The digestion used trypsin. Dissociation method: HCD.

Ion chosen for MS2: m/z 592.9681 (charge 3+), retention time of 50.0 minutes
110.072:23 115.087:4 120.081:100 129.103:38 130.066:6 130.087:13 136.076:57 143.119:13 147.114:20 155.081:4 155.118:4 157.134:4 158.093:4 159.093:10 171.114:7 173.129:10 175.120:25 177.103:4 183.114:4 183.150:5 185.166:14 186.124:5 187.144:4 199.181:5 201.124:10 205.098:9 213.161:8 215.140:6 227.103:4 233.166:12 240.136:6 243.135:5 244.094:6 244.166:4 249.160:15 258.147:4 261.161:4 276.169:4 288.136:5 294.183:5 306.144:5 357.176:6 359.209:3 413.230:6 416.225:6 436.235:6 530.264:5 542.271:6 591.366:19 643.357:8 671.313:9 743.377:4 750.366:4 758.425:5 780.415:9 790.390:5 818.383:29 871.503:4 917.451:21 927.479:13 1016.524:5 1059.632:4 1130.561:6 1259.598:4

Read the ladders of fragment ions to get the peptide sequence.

The precursor at m/z 592.9681 with charge 3+ has a neutral mass of 1775.882 Da.

y series | from C-terminus | start H2O + H+ (19.018):
y1 175.120: +156.102 = R
y2 276.169: +101.049 = T
y3 413.230: +137.061 = H
y4 542.271: +129.041 = E
y5 671.313: +129.042 = E
y6 818.383: +147.070 = F
y7 917.451: +99.068 = V
y8 1016.524: +99.073 = V
y9 1130.561: +114.037 = N
y10 1259.598: +129.037 = E
Intact peptide (MH+) less the final y ion: 517.29 = an open gap

The b ladder begins at 1.007 (a proton) and is read from the N-terminus:
b2 205.098: +204.091 = a gap that could be F + G
b3 306.144: +101.046 = T

The complement of y 1259.598 lies 212.16 from b 306.144: a gap that could be L/I + V

These singly charged ions give only part of the sequence: [204.091 Da]T[212.16 Da]ENVVFEEHTR.

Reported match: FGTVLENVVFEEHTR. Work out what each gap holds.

The gap of 204.091 is FG, calculated 204.090.
The gap of 212.16 is VL, calculated 212.152.
Calculated mass 1775.884 Da; observed 1775.882 Da.

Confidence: 99%
Peak labels: Imm-H (110.072); Imm-F (120.081); y1-NH3 (158.093); y1 (175.120); a2 (177.103); b2 (205.098); GTV-H2O internal (240.136); GTV internal (258.147); y2 (276.169); b3-H2O (288.136); b3 (306.144); LEN internal (357.176); y3 (413.230); y4 (542.271); y5 (671.313); b7-H2O (743.377); y6 (818.383); y7 (917.451); y8 (1016.524); y9 (1130.561); y10 (1259.598)
Likely interfering peptide: YLDENTIFHLNPSGR (3+, m/z 592.63): y4 (416.225); y6 (643.357); y7 (780.415); y8 (927.479)